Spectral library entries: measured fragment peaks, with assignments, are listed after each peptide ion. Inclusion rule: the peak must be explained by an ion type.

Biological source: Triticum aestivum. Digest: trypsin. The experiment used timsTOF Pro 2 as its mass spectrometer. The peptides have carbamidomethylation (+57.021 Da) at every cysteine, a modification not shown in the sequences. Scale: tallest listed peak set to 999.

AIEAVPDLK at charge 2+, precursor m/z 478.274
260.194 [327] <y2+>
357.211 [199] <y3-H2O+>
375.222 [38] <y3+>
454.257 [40] <y4-H2O+>
472.274 [999] <y4+>
642.380 [508] <y6+>
771.419 [639] <y7+>
Confidence in the match: 98%

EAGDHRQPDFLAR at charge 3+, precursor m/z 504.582
244.092 [148] <int AGD>
388.675 [483] <b7-H2O++>
461.570 [252] <y12+++>
506.299 [564] <y4+>
570.308 [598] <y9++>
656.328 [999] <y11++>
691.838 [344] <y12++>
718.402 [517] <y6+>
776.344 [215] <b7-H2O+>
1002.554 [699] <y8+>
Confidence in the match: 98%